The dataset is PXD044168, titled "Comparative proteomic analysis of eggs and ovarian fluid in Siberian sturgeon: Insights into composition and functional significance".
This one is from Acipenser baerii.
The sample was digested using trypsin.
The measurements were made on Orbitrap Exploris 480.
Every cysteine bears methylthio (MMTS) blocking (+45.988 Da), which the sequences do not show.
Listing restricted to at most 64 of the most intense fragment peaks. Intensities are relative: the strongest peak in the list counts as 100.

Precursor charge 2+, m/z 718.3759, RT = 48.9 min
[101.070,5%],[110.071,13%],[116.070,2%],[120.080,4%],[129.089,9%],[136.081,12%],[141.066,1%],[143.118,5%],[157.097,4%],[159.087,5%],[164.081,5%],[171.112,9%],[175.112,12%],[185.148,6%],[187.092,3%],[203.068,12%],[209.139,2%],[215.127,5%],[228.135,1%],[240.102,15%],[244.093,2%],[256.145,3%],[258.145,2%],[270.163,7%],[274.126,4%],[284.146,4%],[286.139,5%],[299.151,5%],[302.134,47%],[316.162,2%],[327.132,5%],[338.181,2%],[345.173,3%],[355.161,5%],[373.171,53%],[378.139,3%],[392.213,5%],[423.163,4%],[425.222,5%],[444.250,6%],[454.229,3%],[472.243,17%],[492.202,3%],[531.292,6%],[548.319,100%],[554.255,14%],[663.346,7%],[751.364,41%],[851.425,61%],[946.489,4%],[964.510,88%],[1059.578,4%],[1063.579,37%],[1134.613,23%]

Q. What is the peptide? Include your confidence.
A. {"SDVAVITSDPLYR": "99%"}

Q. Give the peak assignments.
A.
m/z 338.18: y2
m/z 548.32: y4
m/z 663.35: y5
m/z 851.43: y7
m/z 964.51: y8
m/z 1063.58: y9
m/z 1134.61: y10
m/z 203.07: b2
m/z 302.13: b3
m/z 373.17: b4
m/z 472.24: b5
m/z 531.29: y4-NH3
m/z 355.16: b4-H2O
m/z 454.23: b5-H2O
m/z 143.12: int(VA-CO)
m/z 171.11: int(VA)
m/z 286.14: int(DVA)

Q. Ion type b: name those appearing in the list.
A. b2, b3, b4 and b5.

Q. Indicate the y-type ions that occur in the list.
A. y2, y4, y5, y7, y8, y9 and y10.